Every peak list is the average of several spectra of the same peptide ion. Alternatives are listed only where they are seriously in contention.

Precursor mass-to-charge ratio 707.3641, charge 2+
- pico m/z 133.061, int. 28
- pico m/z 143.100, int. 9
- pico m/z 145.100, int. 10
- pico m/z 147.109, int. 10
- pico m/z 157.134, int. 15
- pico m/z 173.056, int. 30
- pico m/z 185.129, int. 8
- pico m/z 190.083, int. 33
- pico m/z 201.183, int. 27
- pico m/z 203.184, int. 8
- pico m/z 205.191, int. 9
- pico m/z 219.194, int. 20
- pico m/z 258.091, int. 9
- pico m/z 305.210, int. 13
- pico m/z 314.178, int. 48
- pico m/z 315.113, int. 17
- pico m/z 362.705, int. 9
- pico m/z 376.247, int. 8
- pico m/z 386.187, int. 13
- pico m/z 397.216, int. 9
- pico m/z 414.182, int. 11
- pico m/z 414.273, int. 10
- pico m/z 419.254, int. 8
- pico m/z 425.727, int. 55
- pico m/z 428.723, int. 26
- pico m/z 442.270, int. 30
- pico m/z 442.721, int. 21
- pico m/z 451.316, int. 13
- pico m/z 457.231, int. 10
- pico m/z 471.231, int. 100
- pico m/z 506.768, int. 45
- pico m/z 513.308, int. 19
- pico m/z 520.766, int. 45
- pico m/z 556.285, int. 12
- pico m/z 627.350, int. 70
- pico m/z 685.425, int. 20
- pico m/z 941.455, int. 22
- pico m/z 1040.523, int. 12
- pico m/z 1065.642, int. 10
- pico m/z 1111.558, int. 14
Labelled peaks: 133.061 y1, 157.134 int(AI-CO), 173.056 y2-NH3, 185.129 int(AI), 190.083 y2, 258.091 int(PC[Carbamidomethyl]), 305.210 whole tag, 315.113 int(PC[Carbamidomethyl]G), 414.182 int(PC[Carbamidomethyl]GV), 414.273 a1, 442.270 b1, 442.721 b5^2, 471.231 b6^2, 513.308 b2, 520.766 b7^2, 556.285 b8^2, 627.350 b3, 941.455 b6, 1040.523 b7, 1111.558 b8
Possible peptides:
- [iTRAQ8plex]-HANPC[Carbamidomethyl]GVAIGN - very strong, 99%
PTMs: an iTRAQ 8-plex tag on the N-terminus and carbamidomethylation on C5 | Molecular formula: C52[13C]7H96N19[15N]O18S | Calculated mass: 1412.7137 Da | Protein: Bifunctional purine biosynthesis protein PurH (purH, P15639) | Residues: 288-298 | Organism: Escherichia coli | Residues the ladder does not order: P4-C5

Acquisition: The sample comes from Escherichia coli. Spectra were acquired by HCD fragmentation.